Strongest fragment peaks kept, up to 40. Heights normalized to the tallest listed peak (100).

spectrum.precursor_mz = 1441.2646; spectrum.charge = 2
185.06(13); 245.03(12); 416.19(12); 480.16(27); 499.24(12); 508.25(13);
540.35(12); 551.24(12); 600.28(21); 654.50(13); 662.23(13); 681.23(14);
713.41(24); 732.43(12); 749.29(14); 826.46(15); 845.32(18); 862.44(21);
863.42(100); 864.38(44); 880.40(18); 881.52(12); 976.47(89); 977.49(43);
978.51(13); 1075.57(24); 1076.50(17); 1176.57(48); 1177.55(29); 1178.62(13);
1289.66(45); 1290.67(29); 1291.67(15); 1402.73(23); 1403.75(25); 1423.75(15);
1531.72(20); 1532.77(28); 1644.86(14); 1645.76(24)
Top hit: YSNDVTSLPFLLEILTVLPEEVHSR[Label:13C(6)15N(4)] [high, 99%]
Chemical formula: C125[13C]6H207N27[15N]4O41
Theoretical neutral mass: 2880.5148 Da
Precursor mass error: -0.1 ppm
Matched intensity: 69%
Protein match: Transportin-3 (TNPO3, Q9Y5L0)
Observed mass: 2880.515 Da
Stretches of unproven order: Y1-D4, V5-L8, P9-L11, P19-E21, V22-S24
Fragment matches:
185.06(13) "y1"; 245.03(12) "unknown"; 416.19(12) "unknown"; 480.16(27) "b4"; 499.24(12) "unknown"; 508.25(13) "y4";
540.35(12) "unknown"; 551.24(12) "a5"; 600.28(21) "unknown"; 654.50(13) "unknown"; 662.23(13) "b6-H2O"; 681.23(14) "unknown";
713.41(24) "unknown"; 732.43(12) "unknown"; 749.29(14) "b7-H2O or y6-NH3"; 826.46(15) "unknown"; 845.32(18) "y7-H2O"; 862.44(21) "b8-H2O";
863.42(100) "y7"; 864.38(44) "y7 isotope"; 880.40(18) "b8"; 881.52(12) "b8 isotope"; 976.47(89) "y8"; 977.49(43) "unknown";
978.51(13) "unknown"; 1075.57(24) "y9"; 1076.50(17) "y9 isotope"; 1176.57(48) "y10"; 1177.55(29) "y10 isotope"; 1178.62(13) "unknown";
1289.66(45) "y11"; 1290.67(29) "y11 isotope"; 1291.67(15) "unknown"; 1402.73(23) "y12"; 1403.75(25) "y12 isotope"; 1423.75(15) "unknown";
1531.72(20) "y13"; 1532.77(28) "unknown"; 1644.86(14) "y14"; 1645.76(24) "unknown"

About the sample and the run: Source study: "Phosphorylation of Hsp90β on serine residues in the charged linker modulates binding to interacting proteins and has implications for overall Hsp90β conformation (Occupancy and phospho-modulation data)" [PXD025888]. In terms of species, the sample is from Homo sapiens. Instrument used: Orbitrap Fusion. Low-resolution MS/MS; allow 0.5 m/z on fragment masses.